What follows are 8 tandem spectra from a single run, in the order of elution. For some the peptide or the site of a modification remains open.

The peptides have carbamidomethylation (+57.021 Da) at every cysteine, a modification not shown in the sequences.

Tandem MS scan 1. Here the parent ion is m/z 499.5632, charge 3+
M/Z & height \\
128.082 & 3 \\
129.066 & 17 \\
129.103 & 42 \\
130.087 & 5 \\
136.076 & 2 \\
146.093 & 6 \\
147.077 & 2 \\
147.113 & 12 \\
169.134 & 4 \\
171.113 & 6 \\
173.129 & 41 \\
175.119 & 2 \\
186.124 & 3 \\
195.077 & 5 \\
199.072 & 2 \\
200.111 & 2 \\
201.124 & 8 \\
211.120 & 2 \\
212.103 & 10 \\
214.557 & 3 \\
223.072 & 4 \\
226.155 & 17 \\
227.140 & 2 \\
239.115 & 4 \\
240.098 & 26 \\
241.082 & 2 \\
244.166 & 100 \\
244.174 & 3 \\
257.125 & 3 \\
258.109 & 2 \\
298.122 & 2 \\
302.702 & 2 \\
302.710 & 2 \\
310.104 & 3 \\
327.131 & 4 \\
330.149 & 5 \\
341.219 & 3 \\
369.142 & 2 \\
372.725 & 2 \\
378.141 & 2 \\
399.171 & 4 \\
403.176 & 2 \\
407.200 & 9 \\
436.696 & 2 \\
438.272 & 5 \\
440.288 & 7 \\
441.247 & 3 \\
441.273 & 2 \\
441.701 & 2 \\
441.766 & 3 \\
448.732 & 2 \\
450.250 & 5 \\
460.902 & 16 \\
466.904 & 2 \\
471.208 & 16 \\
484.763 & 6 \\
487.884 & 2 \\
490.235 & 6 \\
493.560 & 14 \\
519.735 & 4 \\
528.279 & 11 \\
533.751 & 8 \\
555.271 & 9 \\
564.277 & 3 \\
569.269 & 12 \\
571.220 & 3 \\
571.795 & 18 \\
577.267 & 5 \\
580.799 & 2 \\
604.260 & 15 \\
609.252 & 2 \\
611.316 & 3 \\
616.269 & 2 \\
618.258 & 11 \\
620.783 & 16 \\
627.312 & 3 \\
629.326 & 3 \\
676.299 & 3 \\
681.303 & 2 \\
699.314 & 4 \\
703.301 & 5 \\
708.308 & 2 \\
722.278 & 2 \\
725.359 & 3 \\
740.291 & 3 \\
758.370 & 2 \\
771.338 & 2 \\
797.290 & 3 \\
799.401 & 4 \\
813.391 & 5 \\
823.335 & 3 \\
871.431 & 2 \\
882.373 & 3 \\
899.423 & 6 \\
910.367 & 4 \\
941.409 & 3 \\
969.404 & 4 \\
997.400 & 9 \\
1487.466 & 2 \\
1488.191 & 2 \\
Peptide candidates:
  QQSSSSRES[Phospho]PVPK	likely, 75%
  QQSSSS[Phospho]RESPVPK	long shot, 20%
The fragments leave the site open.
Fragment assignments (first sequence): 129.10 [y1-H2O] | 130.09 [y1-NH3] | 147.11 [y1] | 226.16 [y2-H2O] | 227.14 [y2-NH3] | 239.12 [b2-H2O] | 240.10 [b2-NH3] | 244.17 [y2] | 257.13 [b2] | 327.13 [b3-NH3] | 436.70 [b8-H2O++] | 440.29 [y4] | 441.25 [y8-H3PO4++] | 466.90 [prec-H3PO4+++] | 484.76 [y9-H3PO4++] | 490.24 [y8++] | 493.56 [prec-H2O+++] | 528.28 [y10-H3PO4++] | 533.75 [y9++] | 571.80 [y11-H3PO4++] | 577.27 [y10++] | 618.26 [b11-H2O++] | 620.78 [y11++] | 676.30 [y12-NH3++]

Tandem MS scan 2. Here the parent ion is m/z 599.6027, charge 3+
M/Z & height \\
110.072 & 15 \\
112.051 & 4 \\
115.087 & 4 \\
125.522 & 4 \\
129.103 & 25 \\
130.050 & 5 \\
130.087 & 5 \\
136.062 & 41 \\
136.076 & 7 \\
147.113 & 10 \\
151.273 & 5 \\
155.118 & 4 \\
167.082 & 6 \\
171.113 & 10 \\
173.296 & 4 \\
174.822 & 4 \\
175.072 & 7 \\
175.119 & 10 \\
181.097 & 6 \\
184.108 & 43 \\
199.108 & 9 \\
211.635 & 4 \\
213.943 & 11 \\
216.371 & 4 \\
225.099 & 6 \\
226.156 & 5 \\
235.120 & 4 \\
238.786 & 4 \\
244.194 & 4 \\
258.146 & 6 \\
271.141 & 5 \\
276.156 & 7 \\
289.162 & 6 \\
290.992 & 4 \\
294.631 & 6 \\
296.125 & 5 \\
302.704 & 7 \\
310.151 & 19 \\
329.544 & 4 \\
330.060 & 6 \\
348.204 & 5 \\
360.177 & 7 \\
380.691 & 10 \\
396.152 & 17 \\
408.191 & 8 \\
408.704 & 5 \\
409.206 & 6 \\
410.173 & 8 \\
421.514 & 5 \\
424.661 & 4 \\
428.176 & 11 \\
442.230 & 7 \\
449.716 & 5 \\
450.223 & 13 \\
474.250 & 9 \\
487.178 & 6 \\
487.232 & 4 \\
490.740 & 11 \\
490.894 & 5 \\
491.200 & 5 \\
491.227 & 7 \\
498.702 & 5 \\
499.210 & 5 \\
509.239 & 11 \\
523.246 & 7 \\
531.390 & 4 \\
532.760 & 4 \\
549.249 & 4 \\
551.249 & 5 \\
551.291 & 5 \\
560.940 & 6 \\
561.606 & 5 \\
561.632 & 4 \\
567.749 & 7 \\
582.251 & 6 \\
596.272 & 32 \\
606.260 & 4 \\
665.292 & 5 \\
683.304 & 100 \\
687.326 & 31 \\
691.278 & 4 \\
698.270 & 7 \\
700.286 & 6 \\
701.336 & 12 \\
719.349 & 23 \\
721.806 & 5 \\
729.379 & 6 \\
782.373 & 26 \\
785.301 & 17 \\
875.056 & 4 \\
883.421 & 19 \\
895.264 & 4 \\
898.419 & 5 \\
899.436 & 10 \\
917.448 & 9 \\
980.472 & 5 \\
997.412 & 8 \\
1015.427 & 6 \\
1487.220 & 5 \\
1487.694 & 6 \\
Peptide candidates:
  LPHSQSS[Phospho]PTVSSTCTK	toss-up, 45%
  LPHSQS[Phospho]SPTVSSTCTK	toss-up, 40%
  LPHS[Phospho]QSSPTVSSTCTK	long shot, 15%
The fragments leave the site open.
Fragment assignments (first sequence): 110.07 [imm(H)] | 129.10 [y1-H2O] | 130.09 [y1-NH3] | 147.11 [y1] | 348.20 [b3] | 360.18 [b7-H3PO4++] | 408.19 [y3] | 408.70 [b8-H3PO4++] | 490.74 [y9++] | 491.23 [y4-H2O] | 499.21 [b9-H2O++] | 509.24 [y4] | 596.27 [y5] | 665.29 [y6-H2O] | 683.30 [y6] | 719.35 [b7-H3PO4] | 782.37 [y7] | 883.42 [y8] | 917.45 [b9-H3PO4] | 980.47 [y9] | 997.41 [b9-H2O] | 1015.43 [b9]

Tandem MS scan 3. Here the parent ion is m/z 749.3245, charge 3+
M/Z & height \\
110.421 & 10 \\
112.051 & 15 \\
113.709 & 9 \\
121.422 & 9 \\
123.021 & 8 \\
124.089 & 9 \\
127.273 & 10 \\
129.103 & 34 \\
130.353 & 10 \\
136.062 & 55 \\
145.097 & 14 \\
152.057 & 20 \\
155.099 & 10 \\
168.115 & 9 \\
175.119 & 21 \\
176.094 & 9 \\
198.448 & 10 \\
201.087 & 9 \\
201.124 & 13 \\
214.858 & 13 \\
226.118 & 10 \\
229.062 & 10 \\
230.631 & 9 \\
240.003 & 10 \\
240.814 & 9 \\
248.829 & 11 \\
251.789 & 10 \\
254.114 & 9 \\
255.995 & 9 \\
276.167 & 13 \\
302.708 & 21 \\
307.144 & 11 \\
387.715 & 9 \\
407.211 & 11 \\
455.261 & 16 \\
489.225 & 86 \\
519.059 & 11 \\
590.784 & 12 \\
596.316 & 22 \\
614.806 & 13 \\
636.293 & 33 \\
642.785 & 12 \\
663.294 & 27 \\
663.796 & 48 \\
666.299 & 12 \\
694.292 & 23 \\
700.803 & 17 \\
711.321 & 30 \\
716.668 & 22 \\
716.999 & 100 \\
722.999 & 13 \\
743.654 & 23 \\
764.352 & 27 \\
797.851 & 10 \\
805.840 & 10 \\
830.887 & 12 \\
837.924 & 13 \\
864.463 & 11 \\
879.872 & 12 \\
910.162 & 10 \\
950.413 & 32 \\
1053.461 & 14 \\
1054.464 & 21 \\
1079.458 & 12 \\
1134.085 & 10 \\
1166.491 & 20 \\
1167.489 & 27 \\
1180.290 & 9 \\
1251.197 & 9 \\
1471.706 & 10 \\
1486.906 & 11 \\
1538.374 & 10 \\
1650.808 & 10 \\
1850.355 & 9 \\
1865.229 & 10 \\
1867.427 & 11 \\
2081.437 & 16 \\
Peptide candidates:
  RS[Phospho]EQLKEESEGEQFPGCR	very likely, 90%
PTMs: phosphorylation on S2; Molecular formula: C88H141N28O37PS; Calculated monoisotopic mass: 2244.9471 Da; Explained intensity: 28%; Cleavages seen: 8 of 17; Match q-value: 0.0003
Fragment assignments: 175.12 [y1] | 489.23 [y4] | 596.32 [b5-H3PO4] | 636.29 [y5] | 666.30 [a5] | 694.29 [b5] | 716.67 [prec-H3PO4+++] | 743.65 [prec-NH3+++] | 764.35 [y6] | 805.84 [b13++] | 950.41 [y8] | 1079.46 [y9] | 1166.49 [y10] | 1167.49 [y10 M+1]

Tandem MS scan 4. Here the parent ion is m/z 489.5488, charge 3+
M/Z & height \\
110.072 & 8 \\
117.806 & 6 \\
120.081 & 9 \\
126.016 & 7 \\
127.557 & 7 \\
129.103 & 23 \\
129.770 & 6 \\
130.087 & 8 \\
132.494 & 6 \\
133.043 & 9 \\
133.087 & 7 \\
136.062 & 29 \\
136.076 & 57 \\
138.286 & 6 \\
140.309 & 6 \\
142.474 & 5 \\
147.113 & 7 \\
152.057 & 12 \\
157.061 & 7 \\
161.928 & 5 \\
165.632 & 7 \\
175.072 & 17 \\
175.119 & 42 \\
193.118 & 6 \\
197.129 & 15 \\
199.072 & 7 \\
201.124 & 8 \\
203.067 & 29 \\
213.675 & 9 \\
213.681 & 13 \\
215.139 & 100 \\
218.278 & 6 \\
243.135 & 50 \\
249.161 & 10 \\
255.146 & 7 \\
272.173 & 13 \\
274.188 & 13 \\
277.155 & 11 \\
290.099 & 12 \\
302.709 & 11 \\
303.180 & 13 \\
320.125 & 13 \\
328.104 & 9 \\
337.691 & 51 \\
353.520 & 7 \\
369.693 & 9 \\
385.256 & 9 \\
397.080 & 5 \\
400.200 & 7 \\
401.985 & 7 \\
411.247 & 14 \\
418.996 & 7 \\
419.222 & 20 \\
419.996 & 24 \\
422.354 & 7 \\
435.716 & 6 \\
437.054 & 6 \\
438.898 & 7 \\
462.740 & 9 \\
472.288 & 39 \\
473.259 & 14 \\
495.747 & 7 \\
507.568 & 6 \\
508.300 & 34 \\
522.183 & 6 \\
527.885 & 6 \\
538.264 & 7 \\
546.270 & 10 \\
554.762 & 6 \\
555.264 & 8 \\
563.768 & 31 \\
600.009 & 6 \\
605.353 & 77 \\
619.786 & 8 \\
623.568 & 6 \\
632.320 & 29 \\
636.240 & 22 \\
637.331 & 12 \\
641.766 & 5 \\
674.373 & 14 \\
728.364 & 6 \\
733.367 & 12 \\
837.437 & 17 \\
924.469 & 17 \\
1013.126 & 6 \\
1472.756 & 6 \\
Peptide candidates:
  LESDSYS[Phospho]PPHVR	near certain, 99%
PTMs: phosphorylation on S7; Molecular formula: C60H92N17O24P; Calculated monoisotopic mass: 1465.6239 Da; Explained intensity: 50%; Cleavages seen: 6 of 11
Fragment assignments: 110.07 [imm(H)] | 136.08 [imm(Y)] | 175.07 [internal-SD-CO] | 175.12 [y1] | 203.07 [internal-SD] | 215.14 [a2] | 243.14 [b2] | 274.19 [y2] | 290.10 [internal-SDS] | 303.18 [y5++] | 337.69 [y6-H3PO4++] | 411.25 [y3] | 419.22 [y7-H3PO4++] | 462.74 [y8-H3PO4++] | 508.30 [y4] | 563.77 [y10-H3PO4++] | 605.35 [y5] | 674.37 [y6-H3PO4] | 837.44 [y7-H3PO4] | 924.47 [y8-H3PO4]

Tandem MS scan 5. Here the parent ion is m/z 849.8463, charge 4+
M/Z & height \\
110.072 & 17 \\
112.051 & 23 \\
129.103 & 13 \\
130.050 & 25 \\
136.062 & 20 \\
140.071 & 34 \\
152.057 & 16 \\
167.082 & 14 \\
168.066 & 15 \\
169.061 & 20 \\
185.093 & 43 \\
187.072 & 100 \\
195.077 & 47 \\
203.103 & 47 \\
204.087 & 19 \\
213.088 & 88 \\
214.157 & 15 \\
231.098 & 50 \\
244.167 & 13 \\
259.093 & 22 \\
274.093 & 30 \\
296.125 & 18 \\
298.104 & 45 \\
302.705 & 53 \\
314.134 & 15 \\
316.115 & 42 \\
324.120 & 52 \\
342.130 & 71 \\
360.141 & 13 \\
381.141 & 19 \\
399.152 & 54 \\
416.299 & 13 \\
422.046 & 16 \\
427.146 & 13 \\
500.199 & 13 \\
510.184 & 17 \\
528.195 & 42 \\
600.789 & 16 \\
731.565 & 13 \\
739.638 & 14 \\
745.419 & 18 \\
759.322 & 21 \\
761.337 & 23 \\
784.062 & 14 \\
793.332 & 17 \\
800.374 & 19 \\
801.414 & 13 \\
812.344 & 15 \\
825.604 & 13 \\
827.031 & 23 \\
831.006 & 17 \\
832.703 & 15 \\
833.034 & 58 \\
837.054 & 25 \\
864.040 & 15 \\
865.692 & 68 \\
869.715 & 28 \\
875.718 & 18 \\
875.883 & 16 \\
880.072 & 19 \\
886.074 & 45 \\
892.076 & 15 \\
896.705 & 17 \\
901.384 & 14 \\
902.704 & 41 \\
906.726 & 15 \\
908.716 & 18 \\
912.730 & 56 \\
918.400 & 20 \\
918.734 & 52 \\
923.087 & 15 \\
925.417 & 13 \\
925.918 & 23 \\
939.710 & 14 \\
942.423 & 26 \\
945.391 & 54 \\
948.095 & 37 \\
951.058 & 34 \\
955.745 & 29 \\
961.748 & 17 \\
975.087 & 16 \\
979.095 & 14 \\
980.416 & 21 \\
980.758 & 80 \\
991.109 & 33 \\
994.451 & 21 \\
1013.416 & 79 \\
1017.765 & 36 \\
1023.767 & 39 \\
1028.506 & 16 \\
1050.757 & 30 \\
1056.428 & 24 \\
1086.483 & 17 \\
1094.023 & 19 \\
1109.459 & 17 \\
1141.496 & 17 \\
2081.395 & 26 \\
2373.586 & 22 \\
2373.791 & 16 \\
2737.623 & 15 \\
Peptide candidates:
  ETEGEEQSQYMHVGS[Phospho]CQHLS[Phospho]SSAEELRK	toss-up, 40%
  ETEGEEQSQYMHVGS[Phospho]CQHLSSS[Phospho]AEELRK	long shot, 25%
  ETEGEEQSQYMHVGS[Phospho]CQHLSS[Phospho]SAEELRK	long shot, 20%
The fragments leave the site open.
Fragment assignments (first sequence): 110.07 [imm(H)] | 129.10 [y1-H2O] | 203.10 [a2] | 213.09 [b2-H2O] | 231.10 [b2] | 342.13 [b3-H2O] | 360.14 [b3] | 399.15 [b4-H2O] | 416.30 [y3] | 528.20 [b5-H2O] | 745.42 [y6] | 875.88 [y15-H3PO4++] | 925.42 [y16-H3PO4++] | 925.92 [y16-H3PO4++ M+1] | 951.06 [y23+++] | 1086.48 [y9]

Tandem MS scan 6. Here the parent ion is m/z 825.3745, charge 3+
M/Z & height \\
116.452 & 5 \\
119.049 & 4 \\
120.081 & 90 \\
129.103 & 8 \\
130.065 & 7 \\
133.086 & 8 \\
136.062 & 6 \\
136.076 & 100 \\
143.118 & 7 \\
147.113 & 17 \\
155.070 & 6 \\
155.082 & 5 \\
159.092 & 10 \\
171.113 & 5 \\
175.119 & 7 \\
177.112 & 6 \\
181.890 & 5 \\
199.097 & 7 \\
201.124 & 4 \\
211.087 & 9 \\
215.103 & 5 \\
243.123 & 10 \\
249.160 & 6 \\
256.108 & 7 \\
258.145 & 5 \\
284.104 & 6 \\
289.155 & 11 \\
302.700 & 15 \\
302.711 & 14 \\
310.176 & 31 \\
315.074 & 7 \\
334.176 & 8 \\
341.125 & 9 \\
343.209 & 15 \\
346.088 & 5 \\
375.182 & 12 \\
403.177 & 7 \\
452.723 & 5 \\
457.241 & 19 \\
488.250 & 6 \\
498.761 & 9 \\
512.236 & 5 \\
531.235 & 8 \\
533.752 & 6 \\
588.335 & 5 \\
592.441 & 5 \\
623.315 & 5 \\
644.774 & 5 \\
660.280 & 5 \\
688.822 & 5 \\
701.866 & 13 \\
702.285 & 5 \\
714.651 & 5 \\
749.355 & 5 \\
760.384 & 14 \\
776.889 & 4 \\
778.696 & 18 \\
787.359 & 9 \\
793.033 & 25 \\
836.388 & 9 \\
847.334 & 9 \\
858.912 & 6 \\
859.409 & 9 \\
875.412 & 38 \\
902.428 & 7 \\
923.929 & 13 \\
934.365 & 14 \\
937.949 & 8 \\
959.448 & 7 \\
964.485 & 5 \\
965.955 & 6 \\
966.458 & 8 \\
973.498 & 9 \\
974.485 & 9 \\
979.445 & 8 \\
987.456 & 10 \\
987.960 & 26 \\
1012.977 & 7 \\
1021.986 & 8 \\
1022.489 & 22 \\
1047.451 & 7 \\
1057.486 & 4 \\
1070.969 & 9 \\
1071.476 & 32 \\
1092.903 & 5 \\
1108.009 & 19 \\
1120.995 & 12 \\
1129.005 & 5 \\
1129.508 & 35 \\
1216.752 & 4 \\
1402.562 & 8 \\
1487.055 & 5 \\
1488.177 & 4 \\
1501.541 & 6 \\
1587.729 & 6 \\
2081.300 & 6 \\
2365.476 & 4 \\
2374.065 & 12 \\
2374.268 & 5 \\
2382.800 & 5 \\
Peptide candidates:
  GLYPGSSKPSPIY[Phospho]ISSYSS[Phospho]PAR	toss-up, 45%
  GLYPGSSKPSPIY[Phospho]ISSYS[Phospho]SPAR	long shot, 15%
  GLYPGSSKPS[Phospho]PIYISSYSS[Phospho]PAR	long shot, 10%
  GLYPGSSKPSPIY[Phospho]ISS[Phospho]YSSPAR	long shot, 10%
The fragments leave the site open.
Fragment assignments (first sequence): 136.08 [imm(Y)] | 143.12 [a2] | 171.11 [b2] | 175.12 [y1] | 334.18 [b3] | 343.21 [y3] | 375.18 [y7-H3PO4++] | 457.24 [internal-PGSSK] | 488.25 [b5] | 702.29 [y11++] | 749.36 [y7-H3PO4] | 836.39 [y8-H3PO4] | 847.33 [y7] | 934.37 [y8] | 974.49 [b10] | 1021.99 [y19-H3PO4++] | 1047.45 [y9] | 1070.97 [y19++]

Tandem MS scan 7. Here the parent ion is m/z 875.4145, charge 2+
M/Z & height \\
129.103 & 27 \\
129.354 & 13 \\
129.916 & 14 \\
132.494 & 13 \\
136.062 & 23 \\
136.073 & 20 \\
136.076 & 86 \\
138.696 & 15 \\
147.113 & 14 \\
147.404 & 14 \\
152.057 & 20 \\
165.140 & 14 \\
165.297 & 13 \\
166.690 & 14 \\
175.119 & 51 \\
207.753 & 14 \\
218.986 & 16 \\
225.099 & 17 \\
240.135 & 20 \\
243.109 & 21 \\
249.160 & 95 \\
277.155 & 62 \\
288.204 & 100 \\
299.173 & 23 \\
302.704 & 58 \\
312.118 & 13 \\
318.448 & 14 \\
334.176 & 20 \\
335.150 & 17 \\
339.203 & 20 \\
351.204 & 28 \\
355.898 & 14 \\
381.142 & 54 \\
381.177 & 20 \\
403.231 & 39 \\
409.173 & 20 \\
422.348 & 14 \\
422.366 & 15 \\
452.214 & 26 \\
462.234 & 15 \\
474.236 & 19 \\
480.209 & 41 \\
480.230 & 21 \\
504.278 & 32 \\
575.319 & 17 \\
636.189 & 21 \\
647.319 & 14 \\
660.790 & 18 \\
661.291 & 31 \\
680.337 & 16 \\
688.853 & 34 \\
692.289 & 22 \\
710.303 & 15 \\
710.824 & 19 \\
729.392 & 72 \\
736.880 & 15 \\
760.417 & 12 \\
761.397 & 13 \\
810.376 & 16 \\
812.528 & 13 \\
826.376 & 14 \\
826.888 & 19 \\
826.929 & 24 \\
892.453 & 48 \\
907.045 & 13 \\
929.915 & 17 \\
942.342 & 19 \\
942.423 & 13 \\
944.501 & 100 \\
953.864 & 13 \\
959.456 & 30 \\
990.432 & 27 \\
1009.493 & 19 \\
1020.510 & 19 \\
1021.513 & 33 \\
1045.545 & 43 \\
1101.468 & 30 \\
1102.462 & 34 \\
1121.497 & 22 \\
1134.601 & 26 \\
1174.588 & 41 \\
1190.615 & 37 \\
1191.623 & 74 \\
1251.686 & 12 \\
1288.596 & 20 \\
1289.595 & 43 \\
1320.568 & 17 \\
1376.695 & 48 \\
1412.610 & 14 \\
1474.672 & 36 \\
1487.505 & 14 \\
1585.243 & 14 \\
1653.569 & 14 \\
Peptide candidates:
  YLGQGLQYGS[Phospho]VTDLR	near certain, 98%
PTMs: phosphorylation on S10; Molecular formula: C74H117N20O27P; Calculated monoisotopic mass: 1748.8135 Da; Explained intensity: 33%; Cleavages seen: 8 of 14
Fragment assignments: 136.08 [imm(Y)] | 175.12 [y1] | 243.11 [internal-GQG] | 249.16 [a2] | 277.16 [b2] | 288.20 [y2] | 299.17 [internal-LGQ] | 334.18 [b3] | 403.23 [y3] | 462.23 [b4] | 504.28 [y4] | 729.39 [y7-H3PO4] | 892.45 [y8-H3PO4] | 990.43 [y8] | 1020.51 [y9-H3PO4] | 1101.47 [y9-NH3] | 1102.46 [y9-NH3 M+1] | 1190.62 [y11-H3PO4] | 1288.60 [y11]

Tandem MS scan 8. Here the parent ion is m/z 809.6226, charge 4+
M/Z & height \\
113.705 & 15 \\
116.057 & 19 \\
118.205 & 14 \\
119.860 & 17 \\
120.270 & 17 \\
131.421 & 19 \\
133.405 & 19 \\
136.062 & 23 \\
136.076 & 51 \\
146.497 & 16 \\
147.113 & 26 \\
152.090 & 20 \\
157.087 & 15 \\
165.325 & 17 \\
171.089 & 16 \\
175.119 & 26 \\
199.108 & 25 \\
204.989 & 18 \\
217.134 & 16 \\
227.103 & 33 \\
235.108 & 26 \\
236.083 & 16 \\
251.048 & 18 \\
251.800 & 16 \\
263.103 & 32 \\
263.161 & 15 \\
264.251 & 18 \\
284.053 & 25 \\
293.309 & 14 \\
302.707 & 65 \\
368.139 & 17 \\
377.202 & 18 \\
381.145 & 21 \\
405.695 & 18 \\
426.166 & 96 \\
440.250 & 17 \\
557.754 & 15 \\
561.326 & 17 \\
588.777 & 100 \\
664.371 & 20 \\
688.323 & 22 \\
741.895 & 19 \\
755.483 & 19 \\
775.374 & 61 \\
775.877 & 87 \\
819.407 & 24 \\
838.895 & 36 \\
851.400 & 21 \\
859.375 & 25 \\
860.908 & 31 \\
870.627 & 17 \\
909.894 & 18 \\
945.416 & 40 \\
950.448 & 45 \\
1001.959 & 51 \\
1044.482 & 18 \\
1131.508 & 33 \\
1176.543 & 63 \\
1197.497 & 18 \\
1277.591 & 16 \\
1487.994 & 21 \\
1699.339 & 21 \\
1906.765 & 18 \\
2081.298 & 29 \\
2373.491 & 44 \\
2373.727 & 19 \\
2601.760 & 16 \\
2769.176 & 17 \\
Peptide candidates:
  KLES[Phospho]PPPSTNPFLEDEPTPEMEELATEK	very likely, 85%
PTMs: phosphorylation on S4; Molecular formula: C138H216N31O54PS; Calculated monoisotopic mass: 3234.4567 Da; Explained intensity: 21%; Cleavages seen: 9 of 27; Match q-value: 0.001
Fragment assignments: 147.11 [y1] | 377.20 [y3] | 440.25 [b4-H3PO4] | 561.33 [y5] | 588.78 [y10++] | 688.32 [b12++] | 819.41 [y7] | 950.45 [y8] | 1044.48 [y18-NH3++] | 1131.51 [b10] | 1176.54 [y10] | 1277.59 [y11]

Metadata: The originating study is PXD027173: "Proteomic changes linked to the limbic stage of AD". Species sampled: Homo sapiens. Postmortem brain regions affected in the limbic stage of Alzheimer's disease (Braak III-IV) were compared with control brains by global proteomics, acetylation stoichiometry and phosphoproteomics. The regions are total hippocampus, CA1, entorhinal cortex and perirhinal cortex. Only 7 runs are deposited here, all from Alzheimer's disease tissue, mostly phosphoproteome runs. Cryostat sections lysed in SDS/DTT, alkylated, ethanol precipitated; lysines chemically acetylated with NAS-d3 for global/acetylome, or Fe(III)-IMAC phosphopeptide enrichment; tryptic digestion; nanoLC C18 on Q Exactive HF-X, top20 or top15 DDA. Recorded for this sample: material: brain tissue, hippocampal formation; clinical group: Alzheimer's disease (Braak stage III-IV); extract: Fe(III)-IMAC phosphopeptide enrichment. Digested with trypsin. The fragmentation method was HCD.